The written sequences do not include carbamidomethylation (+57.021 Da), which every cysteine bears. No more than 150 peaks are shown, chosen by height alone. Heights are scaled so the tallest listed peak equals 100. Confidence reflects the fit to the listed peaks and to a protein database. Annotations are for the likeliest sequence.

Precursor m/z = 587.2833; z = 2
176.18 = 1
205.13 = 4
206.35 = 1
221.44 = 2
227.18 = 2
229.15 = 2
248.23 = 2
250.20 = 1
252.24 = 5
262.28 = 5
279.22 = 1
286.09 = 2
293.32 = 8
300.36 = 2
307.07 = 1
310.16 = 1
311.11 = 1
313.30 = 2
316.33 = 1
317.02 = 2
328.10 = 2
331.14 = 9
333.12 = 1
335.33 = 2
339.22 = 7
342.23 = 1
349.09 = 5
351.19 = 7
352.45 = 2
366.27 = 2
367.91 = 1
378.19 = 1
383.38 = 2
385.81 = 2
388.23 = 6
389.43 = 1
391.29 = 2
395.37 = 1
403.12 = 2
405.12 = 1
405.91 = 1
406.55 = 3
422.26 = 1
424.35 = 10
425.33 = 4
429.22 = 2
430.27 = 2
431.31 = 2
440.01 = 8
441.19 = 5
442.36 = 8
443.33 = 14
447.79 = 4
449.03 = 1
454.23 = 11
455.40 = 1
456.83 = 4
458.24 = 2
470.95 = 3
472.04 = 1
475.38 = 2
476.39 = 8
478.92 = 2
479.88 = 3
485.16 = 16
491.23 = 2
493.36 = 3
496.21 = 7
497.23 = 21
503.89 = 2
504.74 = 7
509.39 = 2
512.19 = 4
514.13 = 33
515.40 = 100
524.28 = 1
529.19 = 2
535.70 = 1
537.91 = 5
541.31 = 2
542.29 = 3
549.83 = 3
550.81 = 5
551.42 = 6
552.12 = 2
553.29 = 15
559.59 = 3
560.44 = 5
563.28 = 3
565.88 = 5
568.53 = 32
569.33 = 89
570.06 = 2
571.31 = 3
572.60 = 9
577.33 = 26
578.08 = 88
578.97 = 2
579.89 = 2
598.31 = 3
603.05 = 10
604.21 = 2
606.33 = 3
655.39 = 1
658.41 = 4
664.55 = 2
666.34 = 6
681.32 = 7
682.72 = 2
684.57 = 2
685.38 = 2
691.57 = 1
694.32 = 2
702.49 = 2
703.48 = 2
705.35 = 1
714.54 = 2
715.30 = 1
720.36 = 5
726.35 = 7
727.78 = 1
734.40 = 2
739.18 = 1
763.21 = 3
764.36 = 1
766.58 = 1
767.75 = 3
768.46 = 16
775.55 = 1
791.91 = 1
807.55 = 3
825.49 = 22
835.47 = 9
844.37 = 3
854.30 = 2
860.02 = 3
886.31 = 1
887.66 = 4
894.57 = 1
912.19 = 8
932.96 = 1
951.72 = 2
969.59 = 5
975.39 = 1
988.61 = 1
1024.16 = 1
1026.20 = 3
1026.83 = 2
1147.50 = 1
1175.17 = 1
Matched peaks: 252.24 = y2, 339.22 = y3, 454.23 = y4, 553.29 = y5, 681.32 = y6, 768.46 = y7, 825.49 = y8, 969.59 = y10, 485.16 = y10++, 514.13 = y11++, 205.13 = b2, 262.28 = b3, 349.09 = b4, 493.36 = b6, 720.36 = b8, 835.47 = b9, 331.14 = b4-H2O, 388.23 = b5-H2O, 603.05 = b7-H2O, 578.08 = parent-H2O++, 455.40 = y4 13C
Candidates, best first:
1. FGGSGSQVDSAR[Label:13C(6)]	near certain, 99%
Modified residues: a heavy SILAC label on R12
Chemical formula: C41[13C]6H74N16O19
Intensity explained: 32%
Source protein: 26S proteasome non-ATPase regulatory subunit 2 (Psmd2, Q8VDM4)
Species: Mus musculus
Precursor neutral mass: 1172.552 Da
Stretches of unproven order: A11-R12

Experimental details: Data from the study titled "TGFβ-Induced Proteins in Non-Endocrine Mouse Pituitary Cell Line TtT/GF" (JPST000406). Taxon: Mus musculus. Proteolysis was carried out with trypsin. The instrument was LTQ Orbitrap. Fragment tolerance: 0.5 m/z.